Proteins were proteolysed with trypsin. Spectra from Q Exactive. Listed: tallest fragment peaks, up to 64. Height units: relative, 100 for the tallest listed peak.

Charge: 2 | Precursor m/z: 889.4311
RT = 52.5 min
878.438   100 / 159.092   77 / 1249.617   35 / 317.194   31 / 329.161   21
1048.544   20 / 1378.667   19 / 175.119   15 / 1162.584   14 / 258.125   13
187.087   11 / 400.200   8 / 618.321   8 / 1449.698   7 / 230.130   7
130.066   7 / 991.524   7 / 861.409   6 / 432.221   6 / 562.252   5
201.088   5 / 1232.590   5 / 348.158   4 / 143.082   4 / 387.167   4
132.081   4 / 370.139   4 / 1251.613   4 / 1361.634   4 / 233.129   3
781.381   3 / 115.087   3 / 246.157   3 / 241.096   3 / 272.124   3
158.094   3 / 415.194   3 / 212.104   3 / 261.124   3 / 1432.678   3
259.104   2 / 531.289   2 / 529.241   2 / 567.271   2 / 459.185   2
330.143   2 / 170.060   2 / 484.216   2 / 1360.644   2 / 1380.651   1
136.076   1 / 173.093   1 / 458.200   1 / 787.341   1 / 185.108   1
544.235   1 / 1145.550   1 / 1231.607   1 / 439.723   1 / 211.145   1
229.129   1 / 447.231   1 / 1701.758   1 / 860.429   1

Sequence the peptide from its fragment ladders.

The 2+ precursor ion, m/z 889.4311, has neutral mass 1776.848 Da.

y ladder, read from the C-terminal end, beginning with water plus a proton (19.018):
y1 175.119: +156.101 = R
y2 246.157: +71.038 = A
y3 317.194: +71.037 = A
y4 432.221: +115.027 = D
y5 531.289: +99.068 = V
y6 618.321: +87.032 = S
y7 781.381: +163.060 = Y
y8 878.438: +97.057 = P
y9 991.524: +113.086 = L/I
y10 1048.544: +57.020 = G
y11 1162.584: +114.040 = N
y12 1249.617: +87.033 = S
y13 1378.667: +129.050 = E
y14 1449.698: +71.031 = A
Going from the last y ion to the whole peptide (MH+): 328.16 = an unresolved gap

b ions: N-terminus first, starting mass one proton (1.007):
b2 143.082: +142.075 = a mass that would fit A + A
b3 329.161: +186.079 = W
b4 400.200: +71.039 = A
b5 529.241: +129.041 = E
b(n) 787.341: +258.100 = a mass that would fit E + E

Combined: <142.075>WAESNGLPYSVDAAR. These steps give only the mass of each gap. L = Leu or Ile.

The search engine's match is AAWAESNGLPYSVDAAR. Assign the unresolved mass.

AA accounts for the 142.075 gap (calc. 142.074).
Whole peptide: calculated 1776.843 Da, measured 1776.848.

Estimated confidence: 0.99
Labelled peaks: 878.438 [y8], 159.092 [immonium W], 1249.617 [y12], 317.194 [y3], 329.161 [b3], 1048.544 [y10], 1378.667 [y13], 175.119 [y1], 1162.584 [y11], 258.125 [int. AW], 400.200 [b4], 618.321 [y6], 1449.698 [y14], 230.130 [int. AW-CO], 991.524 [y9], 861.409 [y8-NH3], 432.221 [y4], 562.252 [int. PYSVD], 201.088 [int. AE], 1232.590 [y12-NH3], 348.158 [int. PYS], 143.082 [b2], 387.167 [int. WAE], 1361.634 [y13-NH3], 233.129 [int. PY-CO], 781.381 [y7], 115.087 [a2], 246.157 [y2], 158.094 [y1-NH3], 415.194 [y4-NH3], 261.124 [int. PY], 1432.678 [y14-NH3], 259.104 [int. SNG], 531.289 [y5], 529.241 [b5], 330.143 [int. PYS-H2O], 1360.644 [y13-H2O], 136.076 [immonium Y], 173.093 [int. AE-CO], 787.341 [b8], 1145.550 [y11-NH3], 1231.607 [y12-H2O], 439.723 [y8++], 211.145 [int. LP], 229.129 [y2-NH3], 860.429 [y8-H2O]